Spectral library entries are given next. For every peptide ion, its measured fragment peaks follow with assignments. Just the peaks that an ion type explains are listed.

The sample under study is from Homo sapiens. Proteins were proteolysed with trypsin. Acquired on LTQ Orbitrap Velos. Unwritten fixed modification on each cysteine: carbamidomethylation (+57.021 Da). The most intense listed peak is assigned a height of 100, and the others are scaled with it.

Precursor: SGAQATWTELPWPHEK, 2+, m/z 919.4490
129.065,4%(int(GA)) 145.061,14%(b2) 159.092,8%(immonium W)
198.087,2%(b3-H2O) 200.103,16%(int(AQ)) 207.124,7%(int(PH-CO))
216.098,18%(b3) 235.119,45%(int(PH)) 256.144,4%(int(PW-CO))
257.125,4%(int(GAQ)) 258.145,6%(y2-H2O) 267.108,8%(int(HE))
276.156,8%(y2) 284.142,6%(int(PW)) 288.134,4%(int(TW))
326.144,2%(b4-H2O) 327.130,8%(b4-NH3) 344.152,9%(b4)
364.160,16%(int(PHE)) 397.181,3%(b5-H2O) 398.169,4%(b5-NH3)
413.214,17%(y3) 415.194,4%(b5) 492.257,10%(y4-H2O)
498.228,6%(b6-H2O) 510.267,100%(y4) 516.246,3%(b6)
647.293,6%(int(PWPHE)) 678.333,2%(y5-H2O) 684.316,4%(b7-H2O)
696.346,5%(y5) 793.399,39%(y6) 906.484,8%(y7)
1035.530,5%(y8) 1136.574,10%(y9) 1322.653,8%(y10)
1494.740,4%(y12) 1495.735,5%(y12 isotope)
Certainty: 0.99

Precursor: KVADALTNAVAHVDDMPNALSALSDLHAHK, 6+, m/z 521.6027
216.097,12%(int(TN)) 254.149,17%(int(ALS-H2O)) 258.108,15%(int(ADA))
266.160,26%(y2-H2O) 271.212,10%(a3) 272.160,18%(int(ALS))
283.139,23%(int(PNA)) 284.171,33%(y2) 299.207,16%(b3)
308.172,17%(int(VAH)) 355.207,22%(y3) 371.191,12%(int(ADAL))
396.223,15%(b4-H2O) 404.208,20%(y7 2+) 414.233,20%(b4)
453.207,20%(int(SDLH)) 460.752,21%(y8 2+) 467.189,30%(int(HVDD))
467.261,11%(b5-H2O) 485.271,69%(b5) 492.267,29%(y4)
539.785,36%(y10 2+) 570.363,10%(a6) 596.326,16%(b12 2+)
598.355,41%(b6) 605.351,36%(y5) 720.377,29%(y6)
751.884,29%(b15-H2O 2+) 752.381,32%(b15-NH3 2+) 760.887,59%(b15 2+)
789.406,20%(y7-H2O) 807.409,100%(y7) 817.409,12%(b16-H2O 2+)
817.897,10%(b16-NH3 2+) 826.408,17%(b16 2+) 920.495,40%(y8)
991.531,13%(y9) 1078.564,21%(y10)
Certainty: 0.99